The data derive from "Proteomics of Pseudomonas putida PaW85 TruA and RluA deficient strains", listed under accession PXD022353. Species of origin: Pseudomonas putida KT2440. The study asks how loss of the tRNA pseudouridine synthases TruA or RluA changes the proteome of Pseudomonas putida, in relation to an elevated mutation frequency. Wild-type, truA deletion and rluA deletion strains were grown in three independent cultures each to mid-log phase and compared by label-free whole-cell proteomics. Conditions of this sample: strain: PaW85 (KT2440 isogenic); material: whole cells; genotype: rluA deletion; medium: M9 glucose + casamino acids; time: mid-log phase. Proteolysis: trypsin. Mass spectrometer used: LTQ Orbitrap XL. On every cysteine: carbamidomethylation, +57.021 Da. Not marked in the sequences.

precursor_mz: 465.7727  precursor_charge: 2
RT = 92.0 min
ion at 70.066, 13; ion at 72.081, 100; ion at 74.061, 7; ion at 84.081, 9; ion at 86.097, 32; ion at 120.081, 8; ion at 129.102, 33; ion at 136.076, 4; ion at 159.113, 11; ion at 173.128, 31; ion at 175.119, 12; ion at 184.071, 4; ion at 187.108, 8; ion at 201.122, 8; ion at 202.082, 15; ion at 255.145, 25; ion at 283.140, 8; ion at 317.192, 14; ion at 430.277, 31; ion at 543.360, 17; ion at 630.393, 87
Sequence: GGSVSLLAAR (near certain, 99%)
Modified residues: none
Elemental formula: C39H71N13O13
Error: +1.5 ppm
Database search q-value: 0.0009
Organism: Pseudomonas putida
Measured neutral mass: 929.531 Da
Labelled peaks:
ion at 70.066, 13 [?]; ion at 72.081, 100 [immonium V]; ion at 74.061, 7 [?]; ion at 84.081, 9 [?]; ion at 86.097, 32 [immonium L/I]; ion at 120.081, 8 [?]; ion at 129.102, 33 [?]; ion at 136.076, 4 [?]; ion at 159.113, 11 [internal-SV-CO]; ion at 173.128, 31 [internal-SL-CO]; ion at 175.119, 12 [y1]; ion at 184.071, 4 [b3-H2O]; ion at 187.108, 8 [internal-SV]; ion at 201.122, 8 [internal-SL]; ion at 202.082, 15 [b3]; ion at 255.145, 25 [?]; ion at 283.140, 8 [b4-H2O]; ion at 317.192, 14 [y3]; ion at 430.277, 31 [y4]; ion at 543.360, 17 [y5]; ion at 630.393, 87 [y6]